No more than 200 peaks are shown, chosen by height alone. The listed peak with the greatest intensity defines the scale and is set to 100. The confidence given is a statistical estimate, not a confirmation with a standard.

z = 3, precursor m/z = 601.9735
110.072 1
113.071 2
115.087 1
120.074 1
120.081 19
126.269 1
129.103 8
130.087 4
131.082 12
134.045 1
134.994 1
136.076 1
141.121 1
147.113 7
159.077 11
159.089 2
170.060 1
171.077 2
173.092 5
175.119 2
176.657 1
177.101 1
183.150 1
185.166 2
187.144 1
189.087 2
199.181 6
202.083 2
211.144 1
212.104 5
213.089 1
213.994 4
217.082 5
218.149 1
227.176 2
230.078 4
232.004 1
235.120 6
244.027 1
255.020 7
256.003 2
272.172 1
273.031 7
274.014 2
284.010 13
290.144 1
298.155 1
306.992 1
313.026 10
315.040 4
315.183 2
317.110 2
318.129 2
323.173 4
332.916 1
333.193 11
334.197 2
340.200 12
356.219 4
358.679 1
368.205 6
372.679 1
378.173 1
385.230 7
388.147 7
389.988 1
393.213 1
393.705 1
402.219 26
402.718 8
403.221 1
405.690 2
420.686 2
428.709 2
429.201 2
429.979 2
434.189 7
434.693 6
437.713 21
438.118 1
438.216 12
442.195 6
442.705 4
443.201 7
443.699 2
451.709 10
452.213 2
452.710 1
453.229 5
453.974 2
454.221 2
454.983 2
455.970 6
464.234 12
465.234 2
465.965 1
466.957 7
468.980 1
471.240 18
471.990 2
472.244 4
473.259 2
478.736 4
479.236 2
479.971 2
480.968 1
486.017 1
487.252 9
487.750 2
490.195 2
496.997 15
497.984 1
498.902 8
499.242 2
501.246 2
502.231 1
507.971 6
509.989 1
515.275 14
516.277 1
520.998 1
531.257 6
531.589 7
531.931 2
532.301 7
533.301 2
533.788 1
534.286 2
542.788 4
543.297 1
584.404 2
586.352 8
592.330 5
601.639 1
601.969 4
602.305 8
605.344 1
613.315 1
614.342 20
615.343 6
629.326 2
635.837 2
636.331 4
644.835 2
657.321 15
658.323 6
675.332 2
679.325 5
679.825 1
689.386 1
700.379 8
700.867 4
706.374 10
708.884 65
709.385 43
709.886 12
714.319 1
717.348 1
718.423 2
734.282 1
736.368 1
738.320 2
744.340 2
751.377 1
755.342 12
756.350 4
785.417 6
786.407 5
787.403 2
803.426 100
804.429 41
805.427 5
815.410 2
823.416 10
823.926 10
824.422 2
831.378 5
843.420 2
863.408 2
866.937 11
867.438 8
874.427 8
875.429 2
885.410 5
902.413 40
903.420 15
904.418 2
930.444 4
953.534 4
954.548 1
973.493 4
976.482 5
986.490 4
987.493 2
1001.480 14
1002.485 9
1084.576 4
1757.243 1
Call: ASNDPRNFVPNKMWK
ID confidence: confident, 99%
Could also be: -
PTMs: none
Error: +5.6 ppm
Bonds covered: 11 of 14
From protein: Uncharacterized protein C11orf24 (C11orf24, Q96F05)
Location: 21-35
Protein's organism: Homo sapiens
Neutral mass: 1802.899 Da
Residues whose order the peaks leave open: N3-D4, P5-N7
Marked peaks: y6 803.426 | y11++ 708.884 | y11++ iso1 709.385 | y6 iso1 804.429 | b8 902.413 | y6++ 402.219 | internal PRNFV 614.342 | imm(F) 120.081 | internal PNKM 471.240 | internal PNKMW 657.321 | b8 iso1 903.420 | b9 1001.480 | internal PRNF 515.275 | y11++ iso2 709.886 | b7 755.342 | internal PNK 340.200 | y3 464.234 | a2 131.082 | y2 333.193 | y14++ 866.937 | b2 159.077 | y5 706.374 | b8++ 451.709 | y13++ 823.416 | b9 iso1 1002.485 | y6++ iso1 402.718 | y1-H2O 129.103 | prec+++ iso1 602.305 | y14++ iso1 867.438 | y1 147.113 | b4 388.147 | b8-NH3++ 443.201 | internal PRN 368.205 | internal PNKMW iso1 658.323 | internal PRNFV iso1 615.343 | y6 iso2 805.427 | y6-NH3 786.407 | y4 592.330 | internal PN 212.104 | b8-H2O++ 442.705 | a9 973.493 | prec+++ 601.969 | internal PNKM iso1 472.244 | y1-NH3 130.087 | internal ND 230.078 | b7 iso1 756.350 | b7-NH3 738.320 | internal SN 202.083 | b8 iso2 904.418 | b9++ 501.246 | internal SND 317.110 | b8-NH3++ iso1 443.699 | internal MW 318.129 | y3 iso1 465.234 | y2 iso1 334.197 | b8++ iso1 452.213 | y2-H2O 315.183 | y6++ iso2 403.221 | y6-NH3++ 393.705 | b13++ 736.368 | internal PRNF iso1 516.277 | b7++ 378.173 | internal DP 213.089

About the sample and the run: The sample originates from Homo sapiens. MS2 fragmentation method: HCD.